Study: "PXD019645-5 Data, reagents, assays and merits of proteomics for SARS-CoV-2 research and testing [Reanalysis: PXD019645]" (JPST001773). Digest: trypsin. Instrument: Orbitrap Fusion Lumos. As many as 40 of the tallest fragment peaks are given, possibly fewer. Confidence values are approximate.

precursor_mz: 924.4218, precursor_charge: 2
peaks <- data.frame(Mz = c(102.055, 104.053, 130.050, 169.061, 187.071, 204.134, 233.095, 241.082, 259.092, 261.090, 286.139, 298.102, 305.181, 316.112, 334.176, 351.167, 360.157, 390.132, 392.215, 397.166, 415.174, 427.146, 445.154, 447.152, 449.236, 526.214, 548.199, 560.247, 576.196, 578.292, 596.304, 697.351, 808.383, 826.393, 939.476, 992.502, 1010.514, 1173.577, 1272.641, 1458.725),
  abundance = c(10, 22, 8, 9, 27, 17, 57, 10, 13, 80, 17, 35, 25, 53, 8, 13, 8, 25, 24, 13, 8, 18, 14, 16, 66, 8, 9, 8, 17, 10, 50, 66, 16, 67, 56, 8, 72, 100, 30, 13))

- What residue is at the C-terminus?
  K (lysine).

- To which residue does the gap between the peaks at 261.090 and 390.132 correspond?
  Observed difference: 129.042. Matching residue: glutamate (E). Residue mass: 129.043.

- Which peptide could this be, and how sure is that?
  #1 MEEGEVYAIETFGSTGK (confidence 99%)

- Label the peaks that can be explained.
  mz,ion
1173.577,y11
261.090,b2
1010.514,y10
826.393,y8
697.351,y7
449.236,y5
233.095,a2
939.476,y9
316.112,int(EEG)
596.304,y6
298.102,int(EEG-H2O)
1272.641,y12
187.071,int(EG)
305.181,y3
390.132,b3
392.215,y4
104.053,Imm-M
204.134,y2
286.139,int(GEV)
576.196,b5
808.383,y8-H2O
447.152,b4
445.154,int(EEGE)
259.092,int(EE)
102.055,Imm-E
241.082,int(EE-H2O)
578.292,y6-H2O
169.061,int(EG-H2O)
548.199,a5
992.502,y10-H2O
334.176,int(VYA)

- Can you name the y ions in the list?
  y2, y3, y4, y5, y6, y7, y8, y9, y10, y11 and y12.

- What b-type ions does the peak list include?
  b2, b3, b4 and b5.

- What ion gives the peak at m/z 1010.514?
  The identity of the m/z 1010.514 peak is y10: the last 10 residues (AIETFGSTGK), charge 1+.

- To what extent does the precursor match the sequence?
  The calculated m/z is 924.4220, so the error is -0.2 ppm.